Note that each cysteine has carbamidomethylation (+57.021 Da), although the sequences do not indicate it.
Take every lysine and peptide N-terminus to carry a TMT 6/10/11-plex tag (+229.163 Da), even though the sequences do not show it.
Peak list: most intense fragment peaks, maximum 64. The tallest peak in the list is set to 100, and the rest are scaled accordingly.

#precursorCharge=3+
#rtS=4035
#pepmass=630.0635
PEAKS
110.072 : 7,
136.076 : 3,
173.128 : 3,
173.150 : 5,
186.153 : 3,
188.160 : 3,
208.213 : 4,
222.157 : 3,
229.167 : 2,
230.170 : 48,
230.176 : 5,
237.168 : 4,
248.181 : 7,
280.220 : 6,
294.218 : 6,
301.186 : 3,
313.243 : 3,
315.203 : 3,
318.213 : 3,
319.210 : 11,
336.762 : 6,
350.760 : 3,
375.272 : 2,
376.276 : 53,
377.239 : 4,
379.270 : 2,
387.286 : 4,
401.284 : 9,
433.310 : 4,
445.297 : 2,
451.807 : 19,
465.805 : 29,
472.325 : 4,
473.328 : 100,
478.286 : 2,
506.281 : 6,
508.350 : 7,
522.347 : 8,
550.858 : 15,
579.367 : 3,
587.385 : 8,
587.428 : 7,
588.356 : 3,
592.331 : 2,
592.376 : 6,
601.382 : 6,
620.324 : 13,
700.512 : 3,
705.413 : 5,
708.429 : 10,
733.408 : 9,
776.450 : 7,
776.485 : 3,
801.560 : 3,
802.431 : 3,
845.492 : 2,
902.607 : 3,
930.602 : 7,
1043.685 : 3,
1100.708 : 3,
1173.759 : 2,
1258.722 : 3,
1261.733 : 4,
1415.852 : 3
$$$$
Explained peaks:
y1	376.276
y2	473.328
y2++	237.168
y3	588.356
y6	845.492
b1	587.428
b1++	294.218
b2	700.512
b2++	350.760
b3	801.560
b3++	401.284
b4	930.602
b4++	465.805
b5	1043.685
b5++	522.347
b6	1100.708
b6++	550.858
b7++	601.382
b9	1415.852
b9++	708.429
b7-H2O++	592.376
a4	902.607
whole tag	230.170
Best match: KLTELGTVDPK
Confidence in the match: high
Modified residues: only the fixed ones | Elemental formula: C77[13C]12H153N16[15N]3O24 | Precursor mass error: +2.0 ppm | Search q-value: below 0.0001 | Protein match: Ras GTPase-activating-like protein IQGAP1 (IQGAP1, P46940) | Location: 1465-1475 | Taxon: Homo sapiens | Neutral mass: 1887.169 Da

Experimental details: Organism: Homo sapiens. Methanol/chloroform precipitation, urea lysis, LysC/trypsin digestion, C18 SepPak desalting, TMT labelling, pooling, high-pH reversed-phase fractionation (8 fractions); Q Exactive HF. Proteolytic enzyme: trypsin. The instrument was Q Exactive HF, and the fragmentation method was HCD.